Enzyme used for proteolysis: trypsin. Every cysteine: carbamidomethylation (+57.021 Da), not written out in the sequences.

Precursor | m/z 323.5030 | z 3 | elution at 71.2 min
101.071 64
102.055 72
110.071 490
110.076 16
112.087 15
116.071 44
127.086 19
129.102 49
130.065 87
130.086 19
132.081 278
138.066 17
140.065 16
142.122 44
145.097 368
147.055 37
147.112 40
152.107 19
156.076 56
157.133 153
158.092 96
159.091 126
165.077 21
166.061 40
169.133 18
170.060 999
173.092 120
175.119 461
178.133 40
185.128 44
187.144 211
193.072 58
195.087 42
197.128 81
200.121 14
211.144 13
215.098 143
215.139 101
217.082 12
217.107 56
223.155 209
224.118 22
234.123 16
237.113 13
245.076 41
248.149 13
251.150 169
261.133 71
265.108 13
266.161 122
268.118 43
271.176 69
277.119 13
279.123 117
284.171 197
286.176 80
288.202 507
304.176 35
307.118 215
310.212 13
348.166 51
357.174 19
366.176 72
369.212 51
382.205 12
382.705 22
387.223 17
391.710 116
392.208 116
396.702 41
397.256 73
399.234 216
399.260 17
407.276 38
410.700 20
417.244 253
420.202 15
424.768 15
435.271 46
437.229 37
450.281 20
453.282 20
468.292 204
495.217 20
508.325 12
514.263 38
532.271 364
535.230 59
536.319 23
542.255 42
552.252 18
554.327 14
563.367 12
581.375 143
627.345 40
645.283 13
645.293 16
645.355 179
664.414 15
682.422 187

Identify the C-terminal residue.
Arginine [R].

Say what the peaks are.
immonium E 102.06, immonium H 110.07, immonium R-NH3 112.09, y1-NH3 158.09, immonium W 159.09, y1 175.12, y3-H2O 2+ 200.12, y2-NH3 271.18, y2 288.20, int(HID) 366.18, y6-H2O 2+ 382.71, y6 2+ 391.71, y6 2+ 13C 392.21, y3-H2O 399.23, y3 417.24, b3 437.23, int(HIDE) 495.22, y4-H2O 514.26, y4 532.27, b4 552.25, y5-H2O 627.35, y5 645.36

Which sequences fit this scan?
WHIDEIR (very high, 99%)
Looks chimeric with: TALTLALHK/3 at m/z 323.20, with y1 147.11, b2 173.09, y2 284.17, b3 286.18, b4 387.22, y3 397.26, y4 468.29, y5 581.38, y6 682.42